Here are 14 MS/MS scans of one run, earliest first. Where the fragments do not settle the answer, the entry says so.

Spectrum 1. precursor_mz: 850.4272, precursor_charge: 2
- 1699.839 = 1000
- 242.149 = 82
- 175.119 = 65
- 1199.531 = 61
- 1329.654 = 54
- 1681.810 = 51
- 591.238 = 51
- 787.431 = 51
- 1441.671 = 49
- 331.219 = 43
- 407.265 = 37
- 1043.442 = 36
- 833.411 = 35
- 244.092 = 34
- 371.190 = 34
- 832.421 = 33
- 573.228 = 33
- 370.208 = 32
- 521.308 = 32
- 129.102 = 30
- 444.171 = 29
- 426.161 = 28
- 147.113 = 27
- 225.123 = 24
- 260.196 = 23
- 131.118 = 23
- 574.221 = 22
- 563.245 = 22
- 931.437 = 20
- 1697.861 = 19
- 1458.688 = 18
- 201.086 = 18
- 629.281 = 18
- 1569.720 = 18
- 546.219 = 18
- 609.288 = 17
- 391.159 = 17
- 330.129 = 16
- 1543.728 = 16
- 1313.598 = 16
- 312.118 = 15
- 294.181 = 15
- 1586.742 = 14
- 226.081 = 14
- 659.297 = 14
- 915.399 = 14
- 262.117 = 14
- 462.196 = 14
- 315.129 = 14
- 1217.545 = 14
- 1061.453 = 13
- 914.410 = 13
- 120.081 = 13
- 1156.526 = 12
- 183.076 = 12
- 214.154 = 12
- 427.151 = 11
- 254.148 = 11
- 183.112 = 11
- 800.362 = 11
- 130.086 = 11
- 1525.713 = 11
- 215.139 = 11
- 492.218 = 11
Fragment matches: [(175.119, "y1"), (331.219, "y2"), (1061.453, "y8"), (1217.545, "y10"), (1458.688, "y12"), (1586.742, "y13"), (242.149, "b2"), (370.208, "b3"), (1525.713, "b13"), (800.362, "y6-NH3"), (914.410, "y7-H2O"), (915.399, "y7-NH3"), (1043.442, "y8-H2O"), (1199.531, "y10-H2O"), (1313.598, "y11-NH3"), (1441.671, "y12-NH3"), (1569.720, "y13-NH3"), (225.123, "b2-NH3"), (214.154, "a2"), (1699.839, "prec")]
First choice: LQQIGVEN(deam)NEENRR
ID confidence: very low
Competing matches: LQQ(deam)IGVENNEENRR [very low]; LQQIGVENNEEN(deam)RR [very low]
Localization is not certain.

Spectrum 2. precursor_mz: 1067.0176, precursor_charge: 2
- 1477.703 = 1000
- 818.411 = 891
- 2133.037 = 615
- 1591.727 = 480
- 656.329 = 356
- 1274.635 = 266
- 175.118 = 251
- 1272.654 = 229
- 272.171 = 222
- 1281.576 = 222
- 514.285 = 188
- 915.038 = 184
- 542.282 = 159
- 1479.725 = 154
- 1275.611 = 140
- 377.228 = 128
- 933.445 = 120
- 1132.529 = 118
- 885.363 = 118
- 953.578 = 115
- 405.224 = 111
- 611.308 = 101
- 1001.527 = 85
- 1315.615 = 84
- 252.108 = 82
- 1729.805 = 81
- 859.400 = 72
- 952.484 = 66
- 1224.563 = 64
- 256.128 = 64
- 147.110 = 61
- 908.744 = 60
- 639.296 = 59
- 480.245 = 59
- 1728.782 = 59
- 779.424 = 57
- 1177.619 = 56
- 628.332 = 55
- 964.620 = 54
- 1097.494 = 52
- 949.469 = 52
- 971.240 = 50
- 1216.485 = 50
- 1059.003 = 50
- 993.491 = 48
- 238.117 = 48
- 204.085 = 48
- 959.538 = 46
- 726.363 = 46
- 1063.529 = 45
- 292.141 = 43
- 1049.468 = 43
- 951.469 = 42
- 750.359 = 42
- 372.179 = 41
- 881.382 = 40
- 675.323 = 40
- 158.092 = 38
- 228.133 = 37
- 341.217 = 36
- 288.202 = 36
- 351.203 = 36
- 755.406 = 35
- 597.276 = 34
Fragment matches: [(175.118, "y1"), (818.411, "y7"), (933.445, "y8"), (1224.563, "y11"), (1281.576, "y12"), (1477.703, "y14"), (1591.727, "y15"), (1728.782, "y16"), (405.224, "b4"), (542.282, "b5"), (656.329, "b6"), (1315.615, "b13"), (158.092, "y1-NH3"), (639.296, "b6-NH3"), (949.469, "b10-NH3"), (377.228, "a4"), (514.285, "a5"), (628.332, "a6"), (228.133, "internal-NL"), (252.108, "internal-HN"), (292.141, "internal-GPH"), (372.179, "internal-PHH")]
First choice: LGPHHNPVGGAYN(deam)NSNLTNR
ID confidence: high
Competing matches: none
Precursor mass error: +2.8 ppm; Intensity explained: 54%; Source protein: Putative rab-2,4,14 (G4VRU0); Location: 187-206; Taxon: Schistosoma mansoni

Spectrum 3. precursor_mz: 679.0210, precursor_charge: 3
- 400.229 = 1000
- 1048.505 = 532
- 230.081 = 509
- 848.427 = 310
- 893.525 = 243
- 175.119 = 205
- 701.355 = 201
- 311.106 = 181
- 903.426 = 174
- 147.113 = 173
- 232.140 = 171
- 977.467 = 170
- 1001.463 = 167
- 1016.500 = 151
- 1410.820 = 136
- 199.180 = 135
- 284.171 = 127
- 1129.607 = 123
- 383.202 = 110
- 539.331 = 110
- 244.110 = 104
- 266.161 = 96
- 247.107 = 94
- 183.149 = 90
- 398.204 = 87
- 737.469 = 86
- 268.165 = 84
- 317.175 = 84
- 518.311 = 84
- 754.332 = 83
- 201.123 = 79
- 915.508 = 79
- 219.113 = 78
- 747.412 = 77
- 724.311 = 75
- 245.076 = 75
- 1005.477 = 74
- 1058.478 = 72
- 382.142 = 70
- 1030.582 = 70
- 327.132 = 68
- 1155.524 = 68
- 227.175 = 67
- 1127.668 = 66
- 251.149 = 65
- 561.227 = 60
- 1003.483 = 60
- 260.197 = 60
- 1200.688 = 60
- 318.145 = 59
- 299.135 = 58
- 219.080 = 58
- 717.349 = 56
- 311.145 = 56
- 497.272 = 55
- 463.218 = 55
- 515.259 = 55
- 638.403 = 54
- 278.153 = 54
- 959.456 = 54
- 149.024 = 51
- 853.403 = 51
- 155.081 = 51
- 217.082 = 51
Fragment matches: [(147.113, "y1"), (284.171, "y2"), (893.525, "y8"), (1030.582, "y9"), (1200.688, "y11"), (1410.820, "y13"), (1005.477, "b10"), (266.161, "y2-H2O"), (327.132, "b4-CH4SO")]
First choice: M(ox)N(deam)GAYAPIGIHPSNVVIHK
ID confidence: moderate
Competing matches: none

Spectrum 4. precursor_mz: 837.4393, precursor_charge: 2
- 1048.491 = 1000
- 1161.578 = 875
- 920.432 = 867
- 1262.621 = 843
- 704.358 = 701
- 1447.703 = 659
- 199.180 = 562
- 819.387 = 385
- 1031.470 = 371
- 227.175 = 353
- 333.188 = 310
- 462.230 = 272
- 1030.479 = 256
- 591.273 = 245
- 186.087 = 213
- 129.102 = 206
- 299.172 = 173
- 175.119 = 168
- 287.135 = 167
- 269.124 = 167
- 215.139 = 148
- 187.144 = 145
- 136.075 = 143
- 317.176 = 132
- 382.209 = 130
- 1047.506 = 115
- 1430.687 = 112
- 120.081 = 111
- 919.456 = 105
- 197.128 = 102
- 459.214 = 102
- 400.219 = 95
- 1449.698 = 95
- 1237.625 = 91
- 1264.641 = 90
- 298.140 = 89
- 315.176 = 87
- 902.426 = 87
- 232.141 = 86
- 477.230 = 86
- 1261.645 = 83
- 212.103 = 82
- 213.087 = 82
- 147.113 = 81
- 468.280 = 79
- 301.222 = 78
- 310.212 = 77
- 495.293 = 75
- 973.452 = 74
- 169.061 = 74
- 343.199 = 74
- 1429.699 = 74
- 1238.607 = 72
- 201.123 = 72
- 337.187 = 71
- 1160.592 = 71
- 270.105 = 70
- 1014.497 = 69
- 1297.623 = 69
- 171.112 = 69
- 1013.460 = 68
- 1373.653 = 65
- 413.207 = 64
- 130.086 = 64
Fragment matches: [(175.119, "y1"), (232.141, "y2"), (333.188, "y3"), (462.230, "y4"), (591.273, "y5"), (704.358, "y6"), (819.387, "y7"), (920.432, "y8"), (1048.491, "y9"), (1161.578, "y10"), (1262.621, "y11"), (1447.703, "y13"), (227.175, "b2"), (315.176, "y3-H2O"), (902.426, "y8-H2O"), (1030.479, "y9-H2O"), (1031.470, "y9-NH3"), (1373.653, "y12-NH3"), (1429.699, "y13-H2O"), (1430.687, "y13-NH3"), (495.293, "b5-H2O"), (199.180, "a2"), (171.112, "internal-LG"), (186.087, "internal-GQ"), (187.144, "internal-TL-CO"), (197.128, "internal-TL-H2O"), (215.139, "internal-TL"), (269.124, "internal-GQT-H2O"), (287.135, "internal-GQT"), (299.172, "internal-LGQ"), (343.199, "internal-QTL"), (400.219, "internal-LGQT")]
First choice: ILGQTLQTN(deam)LEETGR
ID confidence: very high
Competing matches: none
Precursor mass error: +0.5 ppm; Intensity explained: 77%; Source protein: ATP synthase subunit alpha (G4VLJ0); Location: 51-65; Taxon: Schistosoma mansoni

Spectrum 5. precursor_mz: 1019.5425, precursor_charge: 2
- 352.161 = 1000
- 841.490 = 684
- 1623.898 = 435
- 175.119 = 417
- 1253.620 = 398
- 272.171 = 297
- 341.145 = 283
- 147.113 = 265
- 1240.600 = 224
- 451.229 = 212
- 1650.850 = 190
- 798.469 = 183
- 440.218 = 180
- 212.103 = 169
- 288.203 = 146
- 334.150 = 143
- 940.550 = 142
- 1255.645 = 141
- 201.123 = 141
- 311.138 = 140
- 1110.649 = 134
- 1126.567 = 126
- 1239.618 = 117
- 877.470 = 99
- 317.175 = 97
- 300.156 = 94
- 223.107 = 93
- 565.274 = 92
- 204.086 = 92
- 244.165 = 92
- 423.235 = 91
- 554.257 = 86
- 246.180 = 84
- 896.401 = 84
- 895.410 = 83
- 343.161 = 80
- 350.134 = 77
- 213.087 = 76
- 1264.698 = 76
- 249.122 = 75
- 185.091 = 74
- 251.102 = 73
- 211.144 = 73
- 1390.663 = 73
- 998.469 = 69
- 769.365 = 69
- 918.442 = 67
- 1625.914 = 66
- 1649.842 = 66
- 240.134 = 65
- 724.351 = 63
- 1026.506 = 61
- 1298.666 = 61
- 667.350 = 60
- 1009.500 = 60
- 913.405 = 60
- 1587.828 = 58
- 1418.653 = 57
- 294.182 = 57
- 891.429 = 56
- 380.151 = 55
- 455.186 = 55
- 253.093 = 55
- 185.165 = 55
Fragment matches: [(147.113, "y1"), (246.180, "y2"), (798.469, "y7"), (352.161, "b3"), (451.229, "b4"), (565.274, "b5"), (769.365, "b7"), (913.405, "b9"), (1026.506, "b10"), (1239.618, "b12"), (334.150, "b3-H2O"), (895.410, "b9-H2O"), (896.401, "b9-NH3"), (423.235, "a4"), (341.145, "internal-PNE"), (343.161, "internal-NEV"), (455.186, "internal-NPNE")]
First choice: VDHVNGFGSIVNPNEVLVK isolated at M+1
ID confidence: moderate
Competing matches: VDHVNGFGSIVN(deam)PNEVLVK [very low]
Either deamidation, or the instrument picked a heavier isotope.
Source protein: Dihydrolipoyl dehydrogenase (G4VCN8); Location: 135-153; Taxon: Schistosoma mansoni

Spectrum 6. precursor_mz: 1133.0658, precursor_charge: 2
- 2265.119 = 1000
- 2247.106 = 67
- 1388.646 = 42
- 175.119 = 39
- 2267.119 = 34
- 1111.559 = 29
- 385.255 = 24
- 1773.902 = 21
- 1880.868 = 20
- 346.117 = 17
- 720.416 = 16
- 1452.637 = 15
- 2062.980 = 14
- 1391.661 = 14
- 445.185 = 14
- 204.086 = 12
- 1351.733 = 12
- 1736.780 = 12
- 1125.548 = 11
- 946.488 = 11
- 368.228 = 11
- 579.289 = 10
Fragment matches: [(175.119, "y1"), (385.255, "y3"), (720.416, "y6"), (1351.733, "y12"), (1773.902, "y16"), (1880.868, "b17"), (368.228, "y3-NH3"), (2265.119, "prec")]
First choice: AYQEASEIAATQLFPTHPIR with a sodium ion in place of a proton (+21.982 Da) (unlocalised)
ID confidence: low
Competing matches: none

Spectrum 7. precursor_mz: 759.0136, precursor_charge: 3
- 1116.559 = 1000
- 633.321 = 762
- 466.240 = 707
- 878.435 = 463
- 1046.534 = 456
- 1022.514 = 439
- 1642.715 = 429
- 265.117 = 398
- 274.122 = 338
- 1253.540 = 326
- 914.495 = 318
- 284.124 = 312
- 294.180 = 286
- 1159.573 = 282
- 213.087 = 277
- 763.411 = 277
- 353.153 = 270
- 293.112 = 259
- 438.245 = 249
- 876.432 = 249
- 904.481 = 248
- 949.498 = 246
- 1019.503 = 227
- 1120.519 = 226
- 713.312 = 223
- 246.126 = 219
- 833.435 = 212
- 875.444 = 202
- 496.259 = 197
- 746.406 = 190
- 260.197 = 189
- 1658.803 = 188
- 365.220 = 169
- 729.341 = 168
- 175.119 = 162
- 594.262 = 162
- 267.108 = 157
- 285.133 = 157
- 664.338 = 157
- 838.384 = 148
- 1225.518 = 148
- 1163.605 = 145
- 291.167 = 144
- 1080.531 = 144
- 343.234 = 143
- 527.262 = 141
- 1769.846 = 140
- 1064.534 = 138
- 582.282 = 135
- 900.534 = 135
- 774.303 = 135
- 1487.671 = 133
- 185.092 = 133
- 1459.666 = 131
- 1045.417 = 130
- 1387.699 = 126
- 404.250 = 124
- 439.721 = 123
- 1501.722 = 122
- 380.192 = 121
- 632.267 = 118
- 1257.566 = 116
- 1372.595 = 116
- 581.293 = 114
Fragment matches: [(294.180, "y2"), (365.220, "y3"), (496.259, "y4"), (633.321, "y5"), (875.444, "y7"), (1022.514, "y8"), (1159.573, "y9"), (1501.722, "y13"), (293.112, "b2"), (774.303, "b6"), (1045.417, "b9"), (1642.715, "b14"), (265.117, "a2"), (380.192, "internal-LEH"), (527.262, "internal-HFLE")]
First choice: YETEHNN(deam)GVAHFLEHMAFK
ID confidence: high
Competing matches: none
Precursor mass error: +1.1 ppm; Intensity explained: 27%; Source protein: Mitochondrial-processing peptidase subunit beta (A0A3Q0KC72); Location: 74-92; Taxon: Schistosoma mansoni

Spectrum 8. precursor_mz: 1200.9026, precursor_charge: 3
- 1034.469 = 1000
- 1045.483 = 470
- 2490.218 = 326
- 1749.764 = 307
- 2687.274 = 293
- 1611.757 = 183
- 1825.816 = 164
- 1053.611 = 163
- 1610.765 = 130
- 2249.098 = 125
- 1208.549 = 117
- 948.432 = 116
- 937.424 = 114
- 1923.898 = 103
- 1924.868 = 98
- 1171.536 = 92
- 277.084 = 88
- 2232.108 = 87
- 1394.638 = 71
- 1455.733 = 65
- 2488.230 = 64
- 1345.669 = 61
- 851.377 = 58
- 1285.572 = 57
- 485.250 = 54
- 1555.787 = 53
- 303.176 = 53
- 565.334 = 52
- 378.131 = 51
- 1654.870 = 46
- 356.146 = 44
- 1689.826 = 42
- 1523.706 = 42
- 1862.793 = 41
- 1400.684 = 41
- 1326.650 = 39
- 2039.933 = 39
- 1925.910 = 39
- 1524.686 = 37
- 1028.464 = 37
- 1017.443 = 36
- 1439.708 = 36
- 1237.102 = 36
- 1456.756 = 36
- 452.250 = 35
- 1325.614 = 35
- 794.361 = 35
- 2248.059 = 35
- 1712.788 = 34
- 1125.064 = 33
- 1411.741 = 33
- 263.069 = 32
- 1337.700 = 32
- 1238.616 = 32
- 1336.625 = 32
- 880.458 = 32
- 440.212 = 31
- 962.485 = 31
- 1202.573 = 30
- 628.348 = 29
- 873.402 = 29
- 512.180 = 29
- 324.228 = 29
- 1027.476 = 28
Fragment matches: [(303.176, "y2"), (937.424, "y7"), (1034.469, "y8"), (1171.536, "y9"), (1285.572, "y10"), (1825.816, "y15"), (1924.868, "y16"), (2687.274, "y24"), (277.084, "b2"), (378.131, "b3"), (1712.788, "b31(2+)"), (1017.443, "y8-NH3"), (324.228, "internal-PII"), (440.212, "internal-PVEN"), (452.250, "internal-PGSPI"), (565.334, "internal-PGSPII")]
First choice: M(ox)ETTGTFQPTPGSPIIVNTPVENHPPMNYEQR isolated at M+2
ID confidence: moderate
Competing matches: M(ox)ETTGTFQ(deam)PTPGSPIIVNTPVENHPPMNYEQR isolated at M+1 [very low]
Either deamidation, or the instrument picked a heavier isotope.
Source protein: OCIA domain-containing protein (G4VJT4); Location: 99-130; Taxon: Schistosoma mansoni

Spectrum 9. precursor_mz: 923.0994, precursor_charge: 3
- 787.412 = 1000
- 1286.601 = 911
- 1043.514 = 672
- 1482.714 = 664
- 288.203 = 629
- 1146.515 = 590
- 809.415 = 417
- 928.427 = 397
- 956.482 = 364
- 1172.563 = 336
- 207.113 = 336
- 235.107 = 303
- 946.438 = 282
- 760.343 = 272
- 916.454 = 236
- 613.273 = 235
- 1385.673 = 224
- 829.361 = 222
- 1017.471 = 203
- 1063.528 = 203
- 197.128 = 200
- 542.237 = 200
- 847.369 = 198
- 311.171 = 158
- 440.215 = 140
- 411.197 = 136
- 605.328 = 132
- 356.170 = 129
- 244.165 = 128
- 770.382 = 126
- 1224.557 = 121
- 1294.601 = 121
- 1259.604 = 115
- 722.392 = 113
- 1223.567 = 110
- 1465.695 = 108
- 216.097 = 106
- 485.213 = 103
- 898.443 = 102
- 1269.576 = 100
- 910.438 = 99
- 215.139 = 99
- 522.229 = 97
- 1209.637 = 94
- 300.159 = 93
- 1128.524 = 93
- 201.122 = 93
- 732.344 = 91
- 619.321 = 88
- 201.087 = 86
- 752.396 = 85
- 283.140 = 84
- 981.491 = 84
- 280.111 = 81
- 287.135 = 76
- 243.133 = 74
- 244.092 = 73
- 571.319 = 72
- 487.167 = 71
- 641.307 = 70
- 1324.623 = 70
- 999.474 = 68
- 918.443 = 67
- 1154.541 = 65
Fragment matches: [(619.321, "y5"), (787.412, "y7"), (916.454, "y8"), (1063.528, "y9"), (1223.567, "y10"), (356.170, "b3"), (485.213, "b4"), (613.273, "b5"), (999.474, "b9"), (1128.524, "b10"), (770.382, "y7-NH3"), (898.443, "y8-H2O"), (981.491, "b9-H2O")]
First choice: AFHEQLSVSEITNSC(cam)FEPANQMVK isolated at M+1
ID confidence: moderate
Competing matches: AFHEQLSVSEITN(deam)SC(cam)FEPANQMVK [very low]
Either deamidation, or the instrument picked a heavier isotope.
Source protein: Tubulin alpha chain (C4Q4S5); Location: 281-304; Taxon: Schistosoma mansoni

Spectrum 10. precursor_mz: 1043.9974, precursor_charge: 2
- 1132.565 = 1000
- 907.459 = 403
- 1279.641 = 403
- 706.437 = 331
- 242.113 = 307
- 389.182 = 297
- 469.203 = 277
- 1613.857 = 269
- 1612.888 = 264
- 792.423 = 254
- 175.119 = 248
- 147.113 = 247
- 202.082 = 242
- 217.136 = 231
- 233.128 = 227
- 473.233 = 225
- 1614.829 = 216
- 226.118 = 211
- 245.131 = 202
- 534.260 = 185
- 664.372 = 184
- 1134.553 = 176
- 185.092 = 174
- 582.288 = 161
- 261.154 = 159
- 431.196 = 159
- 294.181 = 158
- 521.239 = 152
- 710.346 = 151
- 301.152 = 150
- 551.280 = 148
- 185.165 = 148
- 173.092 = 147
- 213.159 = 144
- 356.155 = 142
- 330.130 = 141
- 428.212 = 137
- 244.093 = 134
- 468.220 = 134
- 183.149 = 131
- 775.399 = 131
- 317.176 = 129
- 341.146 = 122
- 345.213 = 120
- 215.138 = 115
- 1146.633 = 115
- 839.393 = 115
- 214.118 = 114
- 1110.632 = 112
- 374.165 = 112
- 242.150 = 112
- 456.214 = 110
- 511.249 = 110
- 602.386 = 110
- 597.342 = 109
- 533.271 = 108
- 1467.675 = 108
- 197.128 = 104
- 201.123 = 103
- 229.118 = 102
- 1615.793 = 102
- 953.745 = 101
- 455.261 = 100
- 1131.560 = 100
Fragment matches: [(147.113, "y1"), (294.181, "y2"), (551.280, "y4"), (664.372, "y5"), (792.423, "y6"), (907.459, "y7"), (1132.565, "y9"), (1279.641, "y10"), (1467.675, "y12"), (173.092, "b2"), (374.165, "b4"), (473.233, "b5"), (533.271, "y4-H2O"), (534.260, "y4-NH3"), (775.399, "y6-NH3"), (242.113, "b3-H2O"), (356.155, "b4-H2O"), (456.214, "b5-NH3"), (301.152, "internal-SNV"), (341.146, "internal-PQN(deam)"), (469.203, "internal-PQN(deam)Q"), (582.288, "internal-PQN(deam)QI"), (710.346, "internal-PQN(deam)QIQ")]
First choice: ATSNVFGMFPQN(deam)QIQEFK
ID confidence: high
Competing matches: none
Precursor mass error: -1.3 ppm; Intensity explained: 45%; Source protein: Myosin regulatory light chain, putative (G4LUD9); Location: 49-66; Taxon: Schistosoma mansoni

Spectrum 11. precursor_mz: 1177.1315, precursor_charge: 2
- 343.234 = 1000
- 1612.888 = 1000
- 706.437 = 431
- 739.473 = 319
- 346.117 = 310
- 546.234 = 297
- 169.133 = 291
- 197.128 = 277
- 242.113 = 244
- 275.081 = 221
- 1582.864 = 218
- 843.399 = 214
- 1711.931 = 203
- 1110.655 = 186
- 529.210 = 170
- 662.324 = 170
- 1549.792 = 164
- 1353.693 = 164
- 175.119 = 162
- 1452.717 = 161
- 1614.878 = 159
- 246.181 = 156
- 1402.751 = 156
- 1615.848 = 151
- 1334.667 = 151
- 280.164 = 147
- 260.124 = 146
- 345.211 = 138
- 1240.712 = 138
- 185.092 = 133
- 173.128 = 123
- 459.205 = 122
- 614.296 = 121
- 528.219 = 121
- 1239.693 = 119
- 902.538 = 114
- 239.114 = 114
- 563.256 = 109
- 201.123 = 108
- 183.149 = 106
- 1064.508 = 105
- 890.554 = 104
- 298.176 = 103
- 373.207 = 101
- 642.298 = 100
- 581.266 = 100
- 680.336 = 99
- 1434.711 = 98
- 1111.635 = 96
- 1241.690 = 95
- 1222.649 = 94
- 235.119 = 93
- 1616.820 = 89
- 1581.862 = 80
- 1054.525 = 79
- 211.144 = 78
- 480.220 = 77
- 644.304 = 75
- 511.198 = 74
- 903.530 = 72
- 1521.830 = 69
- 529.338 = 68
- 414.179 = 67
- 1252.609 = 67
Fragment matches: [(246.181, "y2"), (343.234, "y3"), (529.338, "y5"), (739.473, "y7"), (902.538, "y8"), (1581.862, "y14"), (201.123, "b2"), (546.234, "b5"), (528.219, "b5-H2O"), (529.210, "b5-NH3"), (1434.711, "b13-NH3"), (173.128, "a2"), (280.164, "internal-PLS-H2O"), (298.176, "internal-PLS"), (346.117, "internal-C(cam)NA"), (459.205, "internal-LC(cam)NA"), (480.220, "internal-NN(deam)LH")]
First choice: SLC(cam)NALLNN(deam)LHTVYPLSVPVK
ID confidence: low
Competing matches: SLC(cam)NALLN(deam)NLHTVYPLSVPVK [very low]
Localization is not certain.

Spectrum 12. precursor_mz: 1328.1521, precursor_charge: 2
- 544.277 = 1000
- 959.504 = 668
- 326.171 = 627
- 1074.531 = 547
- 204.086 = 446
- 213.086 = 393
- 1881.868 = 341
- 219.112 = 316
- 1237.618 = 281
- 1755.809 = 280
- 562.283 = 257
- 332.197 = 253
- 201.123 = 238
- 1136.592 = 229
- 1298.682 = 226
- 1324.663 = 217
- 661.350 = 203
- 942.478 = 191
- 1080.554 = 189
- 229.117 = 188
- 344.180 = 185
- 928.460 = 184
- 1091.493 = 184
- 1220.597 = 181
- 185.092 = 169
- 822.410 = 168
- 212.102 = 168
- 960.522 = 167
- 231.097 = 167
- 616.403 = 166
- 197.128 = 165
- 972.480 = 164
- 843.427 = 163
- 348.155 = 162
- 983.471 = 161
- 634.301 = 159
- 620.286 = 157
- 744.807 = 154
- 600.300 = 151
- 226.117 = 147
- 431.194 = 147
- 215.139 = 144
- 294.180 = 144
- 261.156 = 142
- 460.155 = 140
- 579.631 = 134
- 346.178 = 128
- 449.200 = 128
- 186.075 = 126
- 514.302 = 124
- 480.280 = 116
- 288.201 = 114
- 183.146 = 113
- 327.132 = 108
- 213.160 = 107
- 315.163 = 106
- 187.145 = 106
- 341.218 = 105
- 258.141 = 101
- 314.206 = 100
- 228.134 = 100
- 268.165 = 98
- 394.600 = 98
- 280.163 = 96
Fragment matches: [(616.403, "y5"), (959.504, "y8"), (1074.531, "y9"), (1237.618, "y10"), (1881.868, "y16"), (231.097, "b2"), (344.180, "b3"), (562.283, "b5"), (942.478, "y8-NH3"), (1220.597, "y10-NH3"), (213.086, "b2-H2O"), (326.171, "b3-H2O"), (544.277, "b5-H2O"), (314.206, "internal-IVT"), (332.197, "internal-IFA")]
First choice: ETIFAIVTEGEDIYN(deam)NNDKELVK
ID confidence: high
Competing matches: none
Precursor mass error: -2.5 ppm; Intensity explained: 40%

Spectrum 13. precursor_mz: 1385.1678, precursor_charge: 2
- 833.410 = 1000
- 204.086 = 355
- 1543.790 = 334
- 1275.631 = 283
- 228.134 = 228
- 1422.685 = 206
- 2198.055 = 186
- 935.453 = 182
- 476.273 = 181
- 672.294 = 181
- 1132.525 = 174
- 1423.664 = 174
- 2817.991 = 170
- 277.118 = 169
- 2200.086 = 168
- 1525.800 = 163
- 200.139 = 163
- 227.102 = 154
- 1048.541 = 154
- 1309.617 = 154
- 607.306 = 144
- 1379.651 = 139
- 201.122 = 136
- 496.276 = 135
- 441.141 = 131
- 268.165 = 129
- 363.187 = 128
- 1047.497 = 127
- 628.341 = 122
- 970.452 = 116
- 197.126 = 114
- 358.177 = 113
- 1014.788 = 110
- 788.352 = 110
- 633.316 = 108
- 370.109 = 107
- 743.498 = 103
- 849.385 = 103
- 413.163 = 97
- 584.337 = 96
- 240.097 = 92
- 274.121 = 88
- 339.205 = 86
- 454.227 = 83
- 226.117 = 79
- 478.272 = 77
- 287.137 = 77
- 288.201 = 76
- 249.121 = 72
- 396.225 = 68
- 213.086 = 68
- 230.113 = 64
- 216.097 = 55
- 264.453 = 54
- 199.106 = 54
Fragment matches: [(363.187, "y3"), (476.273, "y4"), (607.306, "y5"), (833.410, "y7"), (1275.631, "y11"), (228.134, "b2"), (1525.800, "y14-NH3"), (358.177, "b3-NH3"), (672.294, "b6-NH3"), (200.139, "a2"), (268.165, "internal-PAV"), (496.276, "internal-PAVLD")]
First choice: QVFEQGC(cam)VYDPAVLDITPEMISEK isolated at M+1
ID confidence: high
Competing matches: none
Intensity explained: 35%; Source protein: 60S acidic ribosomal protein P0 (C4PZS5); Location: 191-214; Taxon: Schistosoma mansoni

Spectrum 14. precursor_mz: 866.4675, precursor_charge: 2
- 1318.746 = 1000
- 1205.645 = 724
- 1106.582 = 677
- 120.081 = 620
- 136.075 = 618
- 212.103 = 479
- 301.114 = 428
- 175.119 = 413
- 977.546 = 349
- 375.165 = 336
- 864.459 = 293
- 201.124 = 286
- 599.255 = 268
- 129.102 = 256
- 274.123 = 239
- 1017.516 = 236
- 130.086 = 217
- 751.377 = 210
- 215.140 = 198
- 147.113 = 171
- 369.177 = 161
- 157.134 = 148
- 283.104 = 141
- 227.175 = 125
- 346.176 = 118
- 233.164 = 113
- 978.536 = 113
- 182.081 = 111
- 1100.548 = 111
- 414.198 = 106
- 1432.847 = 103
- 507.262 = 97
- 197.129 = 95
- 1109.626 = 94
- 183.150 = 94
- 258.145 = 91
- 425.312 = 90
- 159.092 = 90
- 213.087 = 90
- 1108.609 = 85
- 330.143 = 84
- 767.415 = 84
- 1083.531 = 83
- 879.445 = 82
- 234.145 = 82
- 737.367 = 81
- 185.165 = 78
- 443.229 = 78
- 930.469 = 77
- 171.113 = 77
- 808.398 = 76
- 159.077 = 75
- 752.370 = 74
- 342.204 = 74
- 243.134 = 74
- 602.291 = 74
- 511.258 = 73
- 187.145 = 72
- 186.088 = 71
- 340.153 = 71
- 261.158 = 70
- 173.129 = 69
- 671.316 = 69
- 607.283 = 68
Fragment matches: [(175.119, "y1"), (751.377, "y6"), (864.459, "y7"), (977.546, "y8"), (1106.582, "y9"), (1205.645, "y10"), (1318.746, "y11"), (301.114, "b3"), (414.198, "b4"), (283.104, "b3-H2O"), (171.113, "internal-AV"), (186.088, "internal-GQ"), (215.140, "internal-EL-CO"), (227.175, "internal-IL"), (243.134, "internal-EL"), (342.204, "internal-LVE"), (136.075, "imm(Y)")]
First choice: N(deam)GQILVELINAVYER
ID confidence: high
Competing matches: none
Precursor mass error: +0.1 ppm; Intensity explained: 46%; Source protein: Calponin (A0A3Q0KL35); Location: 55-69; Taxon: Schistosoma mansoni

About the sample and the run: The sample was sourced from Schistosoma mansoni. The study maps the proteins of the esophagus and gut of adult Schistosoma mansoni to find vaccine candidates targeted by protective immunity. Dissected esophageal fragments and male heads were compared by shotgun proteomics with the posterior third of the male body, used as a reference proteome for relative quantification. Sample conditions: material: male head; time: adult, 45 days after mouse infection; sex: male. Proteolysis: trypsin.